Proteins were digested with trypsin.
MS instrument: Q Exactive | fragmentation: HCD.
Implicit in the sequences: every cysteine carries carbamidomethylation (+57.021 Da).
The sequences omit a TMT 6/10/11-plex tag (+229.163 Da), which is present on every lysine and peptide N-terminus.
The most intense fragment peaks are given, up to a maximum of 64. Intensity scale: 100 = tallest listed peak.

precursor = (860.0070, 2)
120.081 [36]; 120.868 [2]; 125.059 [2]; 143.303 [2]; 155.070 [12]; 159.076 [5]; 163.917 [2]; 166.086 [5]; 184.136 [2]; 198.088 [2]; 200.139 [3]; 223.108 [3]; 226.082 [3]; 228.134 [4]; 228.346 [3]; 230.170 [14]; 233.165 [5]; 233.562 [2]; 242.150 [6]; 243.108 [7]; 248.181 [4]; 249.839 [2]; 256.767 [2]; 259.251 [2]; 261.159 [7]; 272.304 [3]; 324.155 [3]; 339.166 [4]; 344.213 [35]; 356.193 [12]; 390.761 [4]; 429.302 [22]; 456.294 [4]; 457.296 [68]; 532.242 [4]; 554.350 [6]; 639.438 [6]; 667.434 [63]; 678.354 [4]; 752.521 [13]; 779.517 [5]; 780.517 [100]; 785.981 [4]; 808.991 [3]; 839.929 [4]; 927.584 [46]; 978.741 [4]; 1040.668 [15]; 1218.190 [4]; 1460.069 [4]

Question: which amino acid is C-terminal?
The residue is phenylalanine (F).

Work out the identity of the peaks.
166.09 = y1; 223.11 = y2; 324.16 = y3; 344.21 = b1; 457.30 = b2; 554.35 = b3; 667.43 = b4; 780.52 = b5; 927.58 = b6; 1040.67 = b7; 429.30 = a2; 639.44 = a4; 752.52 = a5; 159.08 = internal-TG; 200.14 = internal-NI-CO; 228.13 = internal-NI; 233.17 = internal-LF-CO; 242.15 = internal-LQ; 243.11 = internal-QN; 261.16 = internal-LF; 356.19 = internal-LQN; 120.08 = imm(F); 230.17 = cleaved tag

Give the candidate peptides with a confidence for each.
  NIPLLFLQNITGF, 99%